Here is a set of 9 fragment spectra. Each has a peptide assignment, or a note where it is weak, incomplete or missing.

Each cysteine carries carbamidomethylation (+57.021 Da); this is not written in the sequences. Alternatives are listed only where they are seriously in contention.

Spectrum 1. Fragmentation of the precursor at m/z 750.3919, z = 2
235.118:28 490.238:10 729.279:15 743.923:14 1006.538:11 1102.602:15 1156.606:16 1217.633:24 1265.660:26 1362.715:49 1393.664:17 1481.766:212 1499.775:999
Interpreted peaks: 1102.60 [y9], 1265.66 [y10], 1362.72 [y11], 235.12 [b2], 1006.54 [b8-H2O], 1499.78 [p]
Candidates, best first:
  HPYEVAIK[+86.0368]EEAK (prob. 35%)

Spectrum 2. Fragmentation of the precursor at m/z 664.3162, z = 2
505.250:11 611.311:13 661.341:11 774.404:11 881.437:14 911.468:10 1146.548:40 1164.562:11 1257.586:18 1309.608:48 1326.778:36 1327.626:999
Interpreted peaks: 661.34 [y4], 774.40 [y5], 911.47 [y6], 881.44 [b7], 505.25 [b8++], 1146.55 [b9], 1327.63 [p]
Candidates, best first:
  ASEEHLK[+86.0368]QHY (prob. 40%)

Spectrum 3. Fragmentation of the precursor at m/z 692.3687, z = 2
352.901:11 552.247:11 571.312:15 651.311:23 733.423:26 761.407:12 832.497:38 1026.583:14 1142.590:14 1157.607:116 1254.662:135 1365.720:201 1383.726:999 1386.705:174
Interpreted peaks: 733.42 [y5], 832.50 [y6], 1026.58 [y8], 571.31 [y9++], 552.25 [b5], 651.31 [b6], 1383.73 [p]
Candidates, best first:
  ELDGHVLK[+86.0368]CVK (prob. 35%)

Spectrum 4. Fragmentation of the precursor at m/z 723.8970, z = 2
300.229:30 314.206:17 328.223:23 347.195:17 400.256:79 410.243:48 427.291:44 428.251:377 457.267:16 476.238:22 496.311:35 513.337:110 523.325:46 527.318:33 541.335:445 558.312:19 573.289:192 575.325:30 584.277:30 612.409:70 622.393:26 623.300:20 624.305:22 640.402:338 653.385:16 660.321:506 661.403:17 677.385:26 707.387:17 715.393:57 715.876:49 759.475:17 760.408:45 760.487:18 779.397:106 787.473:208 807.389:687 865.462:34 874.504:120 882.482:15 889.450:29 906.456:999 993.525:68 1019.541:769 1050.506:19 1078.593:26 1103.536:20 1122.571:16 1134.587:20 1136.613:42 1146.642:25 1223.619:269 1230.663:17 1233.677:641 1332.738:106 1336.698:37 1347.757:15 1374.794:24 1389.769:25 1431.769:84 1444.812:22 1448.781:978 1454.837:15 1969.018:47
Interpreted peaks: 347.20 [y3], 476.24 [y4], 573.29 [y5], 660.32 [y6], 807.39 [y7], 906.46 [y8], 1019.54 [y9], 1233.68 [y10], 1332.74 [y11], 1389.77 [y12], 428.25 [b4], 541.34 [b5], 640.40 [b6], 787.47 [b7], 874.50 [b8], 410.24 [b4-H2O], 523.33 [b5-H2O], 622.39 [b6-H2O], 400.26 [a4], 513.34 [a5], 612.41 [a6], 759.48 [a7], 300.23 [K[+86.0368]I-CO internal], 314.21 [VK[+86.0368] internal], 328.22 [K[+86.0368]I internal], 427.29 [VK[+86.0368]I internal]
Candidates, best first:
  GGVK[+86.0368]IVFSPEEAK (prob. 90%)

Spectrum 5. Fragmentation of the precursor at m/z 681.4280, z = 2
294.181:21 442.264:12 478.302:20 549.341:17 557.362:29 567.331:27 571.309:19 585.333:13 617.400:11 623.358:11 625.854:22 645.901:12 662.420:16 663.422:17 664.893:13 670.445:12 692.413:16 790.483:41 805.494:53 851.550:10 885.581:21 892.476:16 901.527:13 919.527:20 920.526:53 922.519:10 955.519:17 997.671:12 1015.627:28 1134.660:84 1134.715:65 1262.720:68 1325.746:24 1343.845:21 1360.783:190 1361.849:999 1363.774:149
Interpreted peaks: 557.36 [y5], 670.45 [y6], 997.67 [y8], 1134.72 [y9], 617.40 [y10++], 645.90 [y11++], 692.41 [b6], 805.49 [b7], 1015.63 [b9], 1361.85 [p]
Candidates, best first:
  AGVHIK[+86.0368]LPLLSK (prob. 40%)

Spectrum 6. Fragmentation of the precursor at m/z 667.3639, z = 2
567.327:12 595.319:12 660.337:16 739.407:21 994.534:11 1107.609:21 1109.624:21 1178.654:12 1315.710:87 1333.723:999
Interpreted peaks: 739.41 [y8], 1109.62 [y11], 595.32 [b5], 994.53 [b10], 1107.61 [b11], 1178.65 [b12], 567.33 [a5], 1333.72 [p]
Candidates, best first:
  HSAVK[+72.0211]ALTGGIAH (prob. 40%)

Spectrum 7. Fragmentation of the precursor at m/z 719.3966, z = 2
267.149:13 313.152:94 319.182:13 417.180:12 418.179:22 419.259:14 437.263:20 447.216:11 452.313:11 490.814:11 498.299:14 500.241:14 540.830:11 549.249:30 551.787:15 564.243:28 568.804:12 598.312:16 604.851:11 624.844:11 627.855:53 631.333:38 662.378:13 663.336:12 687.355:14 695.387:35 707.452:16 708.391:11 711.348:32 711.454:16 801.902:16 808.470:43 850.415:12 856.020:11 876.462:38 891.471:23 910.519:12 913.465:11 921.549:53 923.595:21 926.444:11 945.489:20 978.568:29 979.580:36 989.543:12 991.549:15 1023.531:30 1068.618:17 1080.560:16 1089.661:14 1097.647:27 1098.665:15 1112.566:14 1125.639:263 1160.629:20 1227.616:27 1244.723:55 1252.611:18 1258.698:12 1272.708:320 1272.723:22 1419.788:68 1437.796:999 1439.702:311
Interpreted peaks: 313.15 [y2], 695.39 [b6], 808.47 [b7], 921.55 [b8], 978.57 [b9], 1125.64 [b10], 1272.71 [b11], 627.86 [b11-H2O++], 1097.65 [a10], 979.58 [b9 M+1]
Candidates, best first:
  KHTGGK[+86.0368]ILGFFF (prob. 80%)
  K[+86.0368]HTGGKILGFFF (prob. 10%)
The peaks do not settle the modification site.

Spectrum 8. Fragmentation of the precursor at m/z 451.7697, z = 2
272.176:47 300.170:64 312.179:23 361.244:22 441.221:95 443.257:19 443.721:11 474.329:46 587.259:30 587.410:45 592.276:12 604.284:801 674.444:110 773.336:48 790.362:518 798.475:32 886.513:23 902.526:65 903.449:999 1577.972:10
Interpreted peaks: 361.24 [y2], 474.33 [y3], 587.41 [y4], 674.44 [y5], 443.26 [p-NH3++], 902.53 [p]
Candidates, best first:
  NNSIIK[+86.0368]K (prob. 35%)

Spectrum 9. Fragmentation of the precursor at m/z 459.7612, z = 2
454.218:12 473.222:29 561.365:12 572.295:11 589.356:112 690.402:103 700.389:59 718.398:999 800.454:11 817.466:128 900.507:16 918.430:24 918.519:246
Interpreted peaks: 589.36 [y4], 718.40 [y5], 817.47 [y6], 700.39 [y5-H2O], 800.45 [y6-NH3], 918.52 [p], 473.22 [EEK[+86.0368] internal], 572.30 [VEEK[+86.0368] internal]
Candidates, best first:
  TVEEK[+86.0368]VK (prob. 75%)
  TVEEKVK[+86.0368] (prob. 15%)
The peaks do not settle the modification site.

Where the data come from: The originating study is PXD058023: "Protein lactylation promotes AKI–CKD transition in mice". Sample source (organism): Mus musculus. The protease here was trypsin. Measured on timsTOF Pro. Peaks come from MaxQuant's processed lists, in which most multiply charged fragments are given as 1+.